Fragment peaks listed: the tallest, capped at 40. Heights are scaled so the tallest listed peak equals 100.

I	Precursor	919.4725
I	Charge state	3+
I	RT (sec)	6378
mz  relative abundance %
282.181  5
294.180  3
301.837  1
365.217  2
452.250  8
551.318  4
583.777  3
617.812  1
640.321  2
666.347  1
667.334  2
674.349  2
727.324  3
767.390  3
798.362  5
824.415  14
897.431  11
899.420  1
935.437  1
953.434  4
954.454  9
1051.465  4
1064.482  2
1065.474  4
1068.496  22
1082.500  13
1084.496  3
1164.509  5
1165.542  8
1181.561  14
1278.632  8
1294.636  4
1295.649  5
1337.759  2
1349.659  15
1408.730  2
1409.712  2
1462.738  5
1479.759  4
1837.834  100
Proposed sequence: (pyro)-ESGEKDVAVGNPIAILVEEGTDVSAFK 65% or other 35%
Peak labels:
282.181 → int(PIA)
294.180 → y2
365.217 → y3
452.250 → y4
551.318 → y5
666.347 → y6
727.324 → b7
767.390 → y7
798.362 → b8
824.415 → y8
897.431 → b9
935.437 → y9-H2O
954.454 → b10
1051.465 → b11-NH3
1064.482 → y10-H2O
1065.474 → y10-NH3
1068.496 → b11
1082.500 → y10
1165.542 → b12
1181.561 → y11
1278.632 → b13
1294.636 → y12
1295.649 → y12 M+1
1349.659 → b14
1462.738 → b15

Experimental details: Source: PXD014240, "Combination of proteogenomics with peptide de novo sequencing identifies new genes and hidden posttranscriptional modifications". Source species: Sordaria macrospora. Conditions of this sample: strain: R19027 (wild type); genotype: wild type; genome: PRJNA391581; material: mycelium; time: 7 days; medium: BMM liquid medium; method: trypsin digestion, pH 8. Digested with trypsin.